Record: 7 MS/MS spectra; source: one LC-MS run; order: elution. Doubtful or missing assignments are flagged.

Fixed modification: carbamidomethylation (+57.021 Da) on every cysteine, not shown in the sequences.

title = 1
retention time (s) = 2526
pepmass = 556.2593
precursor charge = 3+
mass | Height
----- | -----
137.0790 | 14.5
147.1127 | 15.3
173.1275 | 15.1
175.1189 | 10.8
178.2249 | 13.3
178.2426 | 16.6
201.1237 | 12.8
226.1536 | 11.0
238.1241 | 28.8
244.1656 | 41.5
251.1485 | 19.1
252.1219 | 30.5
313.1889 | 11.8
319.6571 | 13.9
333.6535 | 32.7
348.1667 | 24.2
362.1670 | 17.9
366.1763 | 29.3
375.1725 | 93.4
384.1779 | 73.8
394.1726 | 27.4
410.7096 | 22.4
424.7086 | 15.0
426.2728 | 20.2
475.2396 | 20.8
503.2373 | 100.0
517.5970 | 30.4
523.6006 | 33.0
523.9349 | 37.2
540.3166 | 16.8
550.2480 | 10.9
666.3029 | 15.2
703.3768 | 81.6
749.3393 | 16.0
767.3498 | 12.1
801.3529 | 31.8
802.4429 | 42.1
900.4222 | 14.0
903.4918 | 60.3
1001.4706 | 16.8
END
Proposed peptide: HLDHYTVYNLS[+79.9663]PK
Estimated probability: 99%
What each peak is: y1 147.1127, TV-28 internal 173.1275, TV internal 201.1237, y2-18 226.1536, y2 244.1656, b2 251.1485, b4^2 252.1219, y3-98 313.1889, b5^2 333.6535, b3-18 348.1667, b3 366.1763, b6-18^2 375.1725, b6^2 384.1779, b7-18^2 424.7086, y4-98 426.2728, a4 475.2396, b4 503.2373, precursor-98^3 523.6006, precursor-98^3 M+1 523.9349, y5-98 540.3166, b5 666.3029, y6-98 703.3768, b6-18 749.3393, b6 767.3498, y6 801.3529, y7-98 802.4429, y7 900.4222, y8-98 903.4918, y8 1001.4706

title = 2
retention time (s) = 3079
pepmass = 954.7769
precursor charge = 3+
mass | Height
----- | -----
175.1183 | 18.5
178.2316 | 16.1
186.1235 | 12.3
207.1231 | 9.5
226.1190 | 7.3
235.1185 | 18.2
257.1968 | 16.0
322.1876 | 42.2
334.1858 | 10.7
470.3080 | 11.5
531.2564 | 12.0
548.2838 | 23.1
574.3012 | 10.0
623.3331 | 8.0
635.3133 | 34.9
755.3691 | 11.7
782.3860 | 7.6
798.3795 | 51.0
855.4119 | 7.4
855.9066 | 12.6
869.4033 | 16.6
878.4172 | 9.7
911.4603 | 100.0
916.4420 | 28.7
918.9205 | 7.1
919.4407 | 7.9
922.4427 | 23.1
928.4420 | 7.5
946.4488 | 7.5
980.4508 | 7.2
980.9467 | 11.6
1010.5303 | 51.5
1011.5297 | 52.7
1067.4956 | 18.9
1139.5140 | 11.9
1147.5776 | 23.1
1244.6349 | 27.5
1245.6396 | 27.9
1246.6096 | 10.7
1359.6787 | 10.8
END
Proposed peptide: KKNVTES[+79.9663]SSFSGGDNPHVLYSPEFR
Estimated probability: 25%
Close rivals: KKNVTESS[+79.9663]SFSGGDNPHVLYSPEFR, probability 20%; KKNVTESSS[+79.9663]FSGGDNPHVLYSPEFR, probability 20%; KKNVTESSSFS[+79.9663]GGDNPHVLYSPEFR, probability 20%
What each peak is for the first candidate: y1 175.1183, b3^2 186.1235, PH-28 internal 207.1231, y3^2 226.1190, PH internal 235.1185, b2 257.1968, y2 322.1876, PHV internal 334.1858, b4 470.3080, y4-17 531.2564, y4 548.2838, y9^2 574.3012, y5 635.3133, y6 798.3795, y7 911.4603, y8 1010.5303, y8 M+1 1011.5297, y9 1147.5776, y10 1244.6349, y10 M+1 1245.6396

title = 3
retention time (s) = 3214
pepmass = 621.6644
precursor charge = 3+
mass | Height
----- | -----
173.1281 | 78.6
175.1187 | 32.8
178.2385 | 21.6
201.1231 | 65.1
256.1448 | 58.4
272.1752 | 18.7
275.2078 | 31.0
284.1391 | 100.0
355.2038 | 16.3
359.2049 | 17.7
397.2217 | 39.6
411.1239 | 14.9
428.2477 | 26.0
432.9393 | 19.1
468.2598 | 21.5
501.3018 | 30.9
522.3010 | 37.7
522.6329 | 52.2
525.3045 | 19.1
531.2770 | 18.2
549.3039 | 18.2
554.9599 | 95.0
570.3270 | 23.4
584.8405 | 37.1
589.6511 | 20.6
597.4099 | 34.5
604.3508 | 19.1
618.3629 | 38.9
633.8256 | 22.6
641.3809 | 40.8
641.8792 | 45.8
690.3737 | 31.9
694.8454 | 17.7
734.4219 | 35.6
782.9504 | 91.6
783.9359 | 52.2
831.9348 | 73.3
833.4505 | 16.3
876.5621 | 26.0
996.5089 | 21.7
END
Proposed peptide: VTPWLAQASKLS[+79.9663]PEKK
Estimated probability: 95%
What each peak is: a2 173.1281, b2 201.1231, y2 275.2078, PWL internal 397.2217, PWLA internal 468.2598, y4 501.3018, y14^3 554.9599, y5-98 570.3270, y11-98^2 584.8405, y11^2 633.8256, y12-98^2 641.3809, y12-98^2 M+1 641.8792, y12^2 690.3737, y13-98^2 734.4219, y14-98^2 782.9504, y14^2 831.9348, y8 996.5089

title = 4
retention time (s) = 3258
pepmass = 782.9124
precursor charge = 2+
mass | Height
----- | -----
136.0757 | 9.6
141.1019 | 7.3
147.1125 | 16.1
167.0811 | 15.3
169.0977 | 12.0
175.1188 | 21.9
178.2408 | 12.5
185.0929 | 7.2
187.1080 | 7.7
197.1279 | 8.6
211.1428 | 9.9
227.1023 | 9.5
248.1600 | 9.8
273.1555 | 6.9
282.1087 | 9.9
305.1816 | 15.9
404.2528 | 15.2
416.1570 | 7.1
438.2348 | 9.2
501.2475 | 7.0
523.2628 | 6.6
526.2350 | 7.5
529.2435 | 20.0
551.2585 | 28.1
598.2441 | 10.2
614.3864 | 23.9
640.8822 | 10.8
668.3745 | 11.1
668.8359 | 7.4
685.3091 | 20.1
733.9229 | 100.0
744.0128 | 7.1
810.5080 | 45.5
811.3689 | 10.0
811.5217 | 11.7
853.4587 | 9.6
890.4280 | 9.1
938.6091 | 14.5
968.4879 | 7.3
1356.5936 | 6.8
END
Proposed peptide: SVS[+79.9663]CLKPVPIVGTK
Estimated probability: 85%
Close rivals: S[+79.9663]VSCLKPVPIVGTK, probability 15%
What each peak is for the first candidate: y1 147.1125, b2-18 169.0977, b2 187.1080, PV internal 197.1279, PI internal 211.1428, y2 248.1600, y3 305.1816, y4 404.2528, b4-98 416.1570, b5-98 529.2435, y6 614.3864, precursor-98^2 733.9229, y8 810.5080, b8-98 853.4587, y9 938.6091

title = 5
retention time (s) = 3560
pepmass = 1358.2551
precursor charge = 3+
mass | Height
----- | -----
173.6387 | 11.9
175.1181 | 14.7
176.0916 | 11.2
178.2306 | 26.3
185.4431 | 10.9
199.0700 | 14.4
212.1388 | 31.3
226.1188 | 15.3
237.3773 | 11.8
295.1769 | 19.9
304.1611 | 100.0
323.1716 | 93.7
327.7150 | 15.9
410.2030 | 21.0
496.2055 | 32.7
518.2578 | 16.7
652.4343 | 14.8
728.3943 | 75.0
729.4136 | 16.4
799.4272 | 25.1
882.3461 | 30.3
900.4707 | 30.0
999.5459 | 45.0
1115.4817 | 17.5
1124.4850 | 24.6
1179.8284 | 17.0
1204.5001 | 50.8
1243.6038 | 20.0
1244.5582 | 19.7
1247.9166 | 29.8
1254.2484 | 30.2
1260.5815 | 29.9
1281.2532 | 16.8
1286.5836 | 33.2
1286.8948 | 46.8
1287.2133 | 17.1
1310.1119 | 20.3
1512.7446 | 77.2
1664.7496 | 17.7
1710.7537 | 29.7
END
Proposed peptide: ES[+79.9663]PPQPPADDGAEEPGSETSDAKSTPTAEDVTAPLVDER
Estimated probability: 40%
Close rivals: ESPPQPPADDGAEEPGSETSDAKST[+79.9663]PTAEDVTAPLVDER, probability 20%; ESPPQPPADDGAEEPGSETSDAKS[+79.9663]TPTAEDVTAPLVDER, probability 10%; ESPPQPPADDGAEEPGSETS[+79.9663]DAKSTPTAEDVTAPLVDER, probability 5%
What each peak is for the first candidate: y1 175.1181, b2-98 199.0700, y2 304.1611, PPQ internal 323.1716, PPADD internal 496.2055, y4 518.2578, y6 728.3943, y7 799.4272, y8 900.4707, y9 999.5459, y11 1243.6038, y14 1512.7446

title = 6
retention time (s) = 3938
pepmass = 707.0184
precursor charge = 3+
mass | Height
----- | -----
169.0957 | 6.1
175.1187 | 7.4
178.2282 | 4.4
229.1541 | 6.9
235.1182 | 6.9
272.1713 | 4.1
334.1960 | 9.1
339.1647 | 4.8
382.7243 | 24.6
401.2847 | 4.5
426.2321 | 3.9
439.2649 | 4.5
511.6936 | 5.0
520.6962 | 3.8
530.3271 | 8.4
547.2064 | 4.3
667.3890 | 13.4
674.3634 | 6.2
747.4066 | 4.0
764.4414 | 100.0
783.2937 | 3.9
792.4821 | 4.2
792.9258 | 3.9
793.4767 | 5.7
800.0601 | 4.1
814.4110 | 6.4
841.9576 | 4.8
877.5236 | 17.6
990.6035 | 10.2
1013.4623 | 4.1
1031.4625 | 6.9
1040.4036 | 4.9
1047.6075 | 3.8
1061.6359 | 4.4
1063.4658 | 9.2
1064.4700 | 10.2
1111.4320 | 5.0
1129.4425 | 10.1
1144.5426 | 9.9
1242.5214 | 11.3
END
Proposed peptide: KDS[+79.9663]LGSDSSTAIIPHELIR
Estimated probability: 55%
Close rivals: KDSLGS[+79.9663]DSSTAIIPHELIR, probability 35%; KDSLGSDS[+79.9663]STAIIPHELIR, probability 5%
What each peak is for the first candidate: y1 175.1187, PH internal 235.1182, y5^2 334.1960, y6^2 382.7243, y3 401.2847, b4-98 426.2321, y7^2 439.2649, b10-18^2 520.6962, y4 530.3271, y5 667.3890, precursor-98^3 674.3634, y6-17 747.4066, y6 764.4414, b7 783.2937, y7 877.5236, y8 990.6035, b11-98 1031.4625, b10-18 1040.4036, y9 1061.6359, b11-18 1111.4320, b11 1129.4425, b12-98 1144.5426, b12 1242.5214

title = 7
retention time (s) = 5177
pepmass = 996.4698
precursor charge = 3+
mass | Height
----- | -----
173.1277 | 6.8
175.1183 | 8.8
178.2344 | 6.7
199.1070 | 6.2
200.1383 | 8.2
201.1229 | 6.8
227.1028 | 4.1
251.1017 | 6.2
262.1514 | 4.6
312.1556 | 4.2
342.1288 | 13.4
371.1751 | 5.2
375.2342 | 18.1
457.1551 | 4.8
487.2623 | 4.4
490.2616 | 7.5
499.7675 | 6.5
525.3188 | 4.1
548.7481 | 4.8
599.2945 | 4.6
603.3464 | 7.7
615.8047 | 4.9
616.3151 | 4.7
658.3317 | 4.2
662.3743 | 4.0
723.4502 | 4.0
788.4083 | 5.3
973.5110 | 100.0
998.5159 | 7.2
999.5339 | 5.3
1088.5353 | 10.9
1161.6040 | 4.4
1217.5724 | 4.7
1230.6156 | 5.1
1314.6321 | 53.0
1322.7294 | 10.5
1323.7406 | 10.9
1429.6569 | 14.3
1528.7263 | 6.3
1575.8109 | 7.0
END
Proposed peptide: KAS[+79.9663]KGAGTSLDYSLVDPEDPCILDISR
Estimated probability: 50%
Close rivals: KASKGAGTS[+79.9663]LDYSLVDPEDPCILDISR, probability 25%; KASKGAGT[+79.9663]SLDYSLVDPEDPCILDISR, probability 15%
What each peak is for the first candidate: SL-28 internal 173.1277, y1 175.1183, PE-28 internal 199.1070, b2 200.1383, SL internal 201.1229, PE internal 227.1028, YS internal 251.1017, y2 262.1514, VDP internal 312.1556, DPE internal 342.1288, PCI internal 371.1751, y3 375.2342, DPED internal 457.1551, y8^2 487.2623, y4 490.2616, b11-98^2 499.7675, b6-98 525.3188, b11^2 548.7481, y5 603.3464, b16-98^2 788.4083, y8 973.5110, b11-98 998.5159, y9 1088.5353, y10 1217.5724, y11 1314.6321, y12 1429.6569, y13 1528.7263, b16-98 1575.8109

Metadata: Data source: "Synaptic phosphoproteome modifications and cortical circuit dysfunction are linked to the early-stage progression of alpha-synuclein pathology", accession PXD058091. The sample was obtained from Mus musculus. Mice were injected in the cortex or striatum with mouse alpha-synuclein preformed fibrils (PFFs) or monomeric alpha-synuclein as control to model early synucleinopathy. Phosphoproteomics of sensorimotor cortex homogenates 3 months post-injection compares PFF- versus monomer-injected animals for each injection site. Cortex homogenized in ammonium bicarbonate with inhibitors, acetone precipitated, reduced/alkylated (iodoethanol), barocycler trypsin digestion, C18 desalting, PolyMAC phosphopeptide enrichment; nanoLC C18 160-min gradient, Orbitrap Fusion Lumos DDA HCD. Sample details: strain: C57; material: sensorimotor cortex homogenate; treatment: alpha-synuclein preformed fibrils; time: 3 months post-injection; extract: phosphopeptide enrichment (PolyMAC). Enzymatic digestion was performed using trypsin. Acquired on Orbitrap Fusion Lumos with HCD.